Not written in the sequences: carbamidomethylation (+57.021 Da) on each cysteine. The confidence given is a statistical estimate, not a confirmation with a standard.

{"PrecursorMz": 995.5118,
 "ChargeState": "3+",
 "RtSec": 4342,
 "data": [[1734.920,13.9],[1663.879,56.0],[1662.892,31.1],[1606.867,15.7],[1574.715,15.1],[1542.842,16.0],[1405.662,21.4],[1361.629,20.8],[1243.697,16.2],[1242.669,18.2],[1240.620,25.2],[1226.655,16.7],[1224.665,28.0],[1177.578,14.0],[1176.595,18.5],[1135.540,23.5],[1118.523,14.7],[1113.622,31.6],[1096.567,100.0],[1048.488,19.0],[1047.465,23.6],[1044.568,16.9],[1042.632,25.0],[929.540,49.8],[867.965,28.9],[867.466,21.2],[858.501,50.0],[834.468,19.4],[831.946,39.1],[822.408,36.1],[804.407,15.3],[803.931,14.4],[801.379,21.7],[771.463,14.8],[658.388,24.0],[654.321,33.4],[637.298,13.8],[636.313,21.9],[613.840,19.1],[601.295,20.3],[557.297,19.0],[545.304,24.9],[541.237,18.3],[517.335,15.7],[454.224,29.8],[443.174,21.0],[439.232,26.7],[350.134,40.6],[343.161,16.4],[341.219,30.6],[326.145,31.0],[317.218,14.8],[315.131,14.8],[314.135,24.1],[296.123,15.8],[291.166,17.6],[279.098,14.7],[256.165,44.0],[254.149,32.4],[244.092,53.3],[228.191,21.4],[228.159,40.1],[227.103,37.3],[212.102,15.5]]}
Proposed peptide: DQVNTFDNIFIAPVGISTAM(ox)GM(ox)ISLGLK
P(correct): 0.90
Not ruled out: -
Calculated mass: 2983.5035 Da
Explained intensity: 13%
Bonds covered: 8 of 27
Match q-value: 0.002
Protein: Heparin cofactor 2 (SERPIND1, P05546)
Protein's organism: Homo sapiens
Neutral mass: 2983.514 Da
Order not shown by the fragments: D1-Q2, N4-I9, F10-A12, P13-I16, S17-M20, G21-I23, S24-L25, G26-K28
Annotation: 244.092 -> b(2), 317.218 -> y(3), 343.161 -> b(3), 517.335 -> y(5), 803.931 -> y(16)^2+, 834.468 -> y(8), 1047.465 -> b(9), 1240.620 -> y(12), 1361.629 -> b(12)-NH3, 1606.867 -> y(16)

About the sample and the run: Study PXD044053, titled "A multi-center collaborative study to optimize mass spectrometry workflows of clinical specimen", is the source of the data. The analysed material came from Homo sapiens. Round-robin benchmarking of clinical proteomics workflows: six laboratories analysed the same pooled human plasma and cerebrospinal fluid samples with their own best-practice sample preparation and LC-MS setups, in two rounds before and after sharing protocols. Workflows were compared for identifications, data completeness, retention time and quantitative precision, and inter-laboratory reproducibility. The digesting enzyme was trypsin. Peptide fragmentation: HCD.